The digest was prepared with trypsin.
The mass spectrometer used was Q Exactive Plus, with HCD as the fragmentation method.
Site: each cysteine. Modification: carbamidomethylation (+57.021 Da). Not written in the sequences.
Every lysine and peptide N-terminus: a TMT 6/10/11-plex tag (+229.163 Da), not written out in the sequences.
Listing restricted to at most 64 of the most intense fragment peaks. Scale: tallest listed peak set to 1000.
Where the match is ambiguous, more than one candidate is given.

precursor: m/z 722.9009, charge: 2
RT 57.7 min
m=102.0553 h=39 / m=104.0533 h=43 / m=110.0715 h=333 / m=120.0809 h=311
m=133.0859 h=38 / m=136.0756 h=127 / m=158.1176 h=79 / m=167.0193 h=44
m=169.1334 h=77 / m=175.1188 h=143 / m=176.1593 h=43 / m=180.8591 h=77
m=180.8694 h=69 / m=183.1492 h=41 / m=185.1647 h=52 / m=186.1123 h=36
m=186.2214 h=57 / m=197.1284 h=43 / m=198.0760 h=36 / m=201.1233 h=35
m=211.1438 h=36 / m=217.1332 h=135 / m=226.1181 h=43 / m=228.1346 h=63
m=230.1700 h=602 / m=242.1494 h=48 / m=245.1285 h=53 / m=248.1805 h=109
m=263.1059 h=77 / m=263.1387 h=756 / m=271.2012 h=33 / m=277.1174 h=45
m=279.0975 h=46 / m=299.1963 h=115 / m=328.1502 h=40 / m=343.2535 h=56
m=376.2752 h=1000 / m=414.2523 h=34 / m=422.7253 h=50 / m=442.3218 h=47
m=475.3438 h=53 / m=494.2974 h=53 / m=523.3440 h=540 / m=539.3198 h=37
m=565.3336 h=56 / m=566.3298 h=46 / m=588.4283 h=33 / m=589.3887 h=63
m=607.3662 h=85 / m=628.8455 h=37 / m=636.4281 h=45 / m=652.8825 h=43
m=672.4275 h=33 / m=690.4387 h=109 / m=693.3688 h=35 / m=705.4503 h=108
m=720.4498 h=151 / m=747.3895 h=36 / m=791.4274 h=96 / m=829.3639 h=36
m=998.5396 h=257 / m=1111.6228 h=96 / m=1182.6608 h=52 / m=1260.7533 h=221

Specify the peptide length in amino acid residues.
The peptide is 10 residues long.

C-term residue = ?
F, phenylalanine.

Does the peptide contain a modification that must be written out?
No reportable modification.

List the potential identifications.
YTLLYDLAPF
Probability: 98%

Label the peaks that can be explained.
263.1387,y2
607.3662,b3
720.4498,b4
998.5396,b6
1111.6228,b7
1182.6608,b8
245.1285,y2-H2O
120.0809,F immonium
136.0756,Y immonium
230.1700,cleaved tag

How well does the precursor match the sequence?
m/z calculated: 722.8999. Resulting error: +1.4 ppm.

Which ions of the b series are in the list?
b3, b4, b6, b7 and b8.

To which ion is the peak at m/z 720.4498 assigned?
You are looking at b4 at m/z 720.4498, which corresponds to the first 4 residues (YTLL), charge 1+.